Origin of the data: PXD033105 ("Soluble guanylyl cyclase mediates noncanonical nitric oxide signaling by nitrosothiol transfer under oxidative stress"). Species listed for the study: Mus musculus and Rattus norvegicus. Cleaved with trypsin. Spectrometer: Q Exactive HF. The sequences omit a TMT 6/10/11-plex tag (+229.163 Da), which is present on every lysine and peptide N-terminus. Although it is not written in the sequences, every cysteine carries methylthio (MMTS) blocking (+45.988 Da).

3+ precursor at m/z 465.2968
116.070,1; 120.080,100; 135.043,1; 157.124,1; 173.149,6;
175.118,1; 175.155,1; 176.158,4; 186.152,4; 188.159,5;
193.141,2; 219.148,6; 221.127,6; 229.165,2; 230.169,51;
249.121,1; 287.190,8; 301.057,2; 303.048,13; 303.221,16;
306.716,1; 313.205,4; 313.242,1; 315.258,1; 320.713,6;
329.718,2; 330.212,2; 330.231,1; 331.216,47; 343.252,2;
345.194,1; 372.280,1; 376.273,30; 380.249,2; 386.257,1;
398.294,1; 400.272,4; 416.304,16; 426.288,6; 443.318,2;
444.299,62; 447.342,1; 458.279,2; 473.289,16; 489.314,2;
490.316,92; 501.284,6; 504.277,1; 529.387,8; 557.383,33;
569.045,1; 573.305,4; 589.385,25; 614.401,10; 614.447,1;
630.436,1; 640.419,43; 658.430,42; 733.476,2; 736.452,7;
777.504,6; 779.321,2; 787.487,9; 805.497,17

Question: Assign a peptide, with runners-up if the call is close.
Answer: TLITFVNK
Conf.: 99%

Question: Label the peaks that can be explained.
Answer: F immonium at 120.080 | internal-TF-CO at 221.127 | cleaved tag at 230.169 | internal-TF at 249.121 | a_1 at 303.221 | b_1 at 331.216 | y_1 at 376.273 | a_2 at 416.304 | b_2-H2O at 426.288 | b_2 at 444.299 | y_2-NH3 at 473.289 | y_2 at 490.316 | a_3 at 529.387 | b_3 at 557.383 | y_3 at 589.385 | a_4 at 630.436 | b_4-H2O at 640.419 | b_4 at 658.430 | y_4 at 736.452 | a_5 at 777.504 | b_5-H2O at 787.487 | b_5 at 805.497